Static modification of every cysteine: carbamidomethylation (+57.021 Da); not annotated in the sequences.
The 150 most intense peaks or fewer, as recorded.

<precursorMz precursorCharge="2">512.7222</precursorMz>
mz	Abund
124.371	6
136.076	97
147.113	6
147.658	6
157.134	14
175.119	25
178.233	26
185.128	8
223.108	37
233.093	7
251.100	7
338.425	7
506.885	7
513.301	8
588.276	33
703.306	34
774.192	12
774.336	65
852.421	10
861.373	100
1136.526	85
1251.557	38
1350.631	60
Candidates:
1. YSADYYSR (very high)
Precursor mass error: +0.1 ppm | Bonds covered: 5 of 7 | Observed mass: 1023.430 Da
Peak assignments: imm Y = 136.076, y1 = 175.119, a2 = 223.108, b2-H2O = 233.093, b2 = 251.100, y4 = 588.276, y5 = 703.306, y6 = 774.336, y7 = 861.373

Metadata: Species listed for the study: Spodoptera frugiperda and Trichoplusia ni. Sample conditions: strain: High Five; material: cells; extract: tryptic peptides, high pH reversed-phase prefractionated; method: MaxQuant Andromeda peak list, HCD FTMS. Digested with trypsin. Where isotope peaks gave a fragment's charge, it was converted to its singly charged m/z.